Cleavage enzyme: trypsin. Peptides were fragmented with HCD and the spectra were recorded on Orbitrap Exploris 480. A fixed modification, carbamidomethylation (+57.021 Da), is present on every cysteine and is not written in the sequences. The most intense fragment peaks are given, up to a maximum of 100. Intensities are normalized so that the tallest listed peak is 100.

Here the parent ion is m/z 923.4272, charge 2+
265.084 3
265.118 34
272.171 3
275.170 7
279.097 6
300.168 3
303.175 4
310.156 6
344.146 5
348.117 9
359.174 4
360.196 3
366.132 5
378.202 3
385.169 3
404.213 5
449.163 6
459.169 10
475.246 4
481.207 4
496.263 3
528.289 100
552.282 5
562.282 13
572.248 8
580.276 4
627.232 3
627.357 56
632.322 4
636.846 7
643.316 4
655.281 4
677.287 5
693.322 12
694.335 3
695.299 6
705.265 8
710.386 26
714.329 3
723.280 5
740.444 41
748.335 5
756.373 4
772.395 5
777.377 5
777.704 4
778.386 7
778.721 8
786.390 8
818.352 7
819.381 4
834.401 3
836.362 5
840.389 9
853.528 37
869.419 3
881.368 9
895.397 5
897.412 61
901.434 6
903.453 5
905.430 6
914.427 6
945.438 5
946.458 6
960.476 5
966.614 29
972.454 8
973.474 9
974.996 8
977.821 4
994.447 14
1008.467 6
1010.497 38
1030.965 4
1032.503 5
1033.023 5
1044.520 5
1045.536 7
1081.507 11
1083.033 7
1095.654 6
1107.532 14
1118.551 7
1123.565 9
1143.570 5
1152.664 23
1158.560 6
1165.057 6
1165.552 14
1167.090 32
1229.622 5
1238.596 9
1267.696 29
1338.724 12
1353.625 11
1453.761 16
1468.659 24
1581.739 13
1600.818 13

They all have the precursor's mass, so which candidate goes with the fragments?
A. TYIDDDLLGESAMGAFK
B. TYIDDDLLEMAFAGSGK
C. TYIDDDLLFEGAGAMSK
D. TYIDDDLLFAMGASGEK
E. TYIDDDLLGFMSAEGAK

E (TYIDDDLLGFMSAEGAK). Per candidate, the matched b and y ions number 12 for A, 11 for B, 11 for C, 11 for D and 17 for E.

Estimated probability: 90%
Peak annotations:
ion	m/z
b_2	265.118
y_3	275.170
internal IDD	344.146
b_3-H2O	360.196
b_3	378.202
y_4	404.213
internal IDDD	459.169
y_5	475.246
y_6	562.282
y_7	693.322
b_6-H2O	705.265
b_6	723.280
b_7-H2O	818.352
b_7	836.362
y_8	840.389
y_9	897.412
precursor-H2O²⁺	914.427
y_10	1010.497
y_11	1123.565
y_12	1238.596
y_13	1353.625
y_14	1468.659
y_15	1581.739
Probably mixed in: VFFDADGELLIVPQAGR/2 at m/z 923.99, with y_3 303.175, y_5 528.289, b_5 580.276, y_6 627.357, b_6 695.299, y_8 853.528, b_8 881.368, b_9 994.447, y_10 1095.654, b_10 1107.532, y_11 1152.664, y_12 1267.696, y_14 1453.761, y_15 1600.818